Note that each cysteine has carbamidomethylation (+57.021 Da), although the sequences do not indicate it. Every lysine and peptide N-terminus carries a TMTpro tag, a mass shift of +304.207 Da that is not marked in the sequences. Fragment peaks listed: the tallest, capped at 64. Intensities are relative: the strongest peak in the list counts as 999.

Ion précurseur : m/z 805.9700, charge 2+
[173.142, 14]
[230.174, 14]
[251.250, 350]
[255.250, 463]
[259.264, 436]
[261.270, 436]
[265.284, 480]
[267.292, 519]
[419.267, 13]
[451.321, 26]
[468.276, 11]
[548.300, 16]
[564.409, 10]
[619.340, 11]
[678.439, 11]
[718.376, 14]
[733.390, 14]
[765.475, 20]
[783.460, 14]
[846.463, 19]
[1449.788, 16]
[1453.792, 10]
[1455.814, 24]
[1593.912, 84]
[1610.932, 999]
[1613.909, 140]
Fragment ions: 451.321 y(1) +K, 564.409 y(2) +L, 678.439 y(3) +N, 765.475 y(4) +S, 548.300 b(2) +NE, 619.340 b(3) +A, 733.390 b(4) +N, 846.463 b(5) +L, 1610.932 parent
Suggested sequence: NEANLSNLK [90%]
Elemental formula: C57[13C]14H121N15[15N]4O22
Mass error: -1.9 ppm
Matched intensity: 27%
Backbone bonds with an ion: 7 of 8
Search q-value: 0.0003
Order taken from the database: N1-E2

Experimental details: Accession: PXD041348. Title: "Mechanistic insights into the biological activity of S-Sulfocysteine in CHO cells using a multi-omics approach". Species: Cricetulus griseus. Experimental condition: run type: fraction series; strain: CHO-K1 GS; material: cells; extract: tryptic peptides, high pH reversed-phase fraction; fraction: fraction 3. The proteins were cleaved with trypsin. Acquisition was done on timsTOF Pro.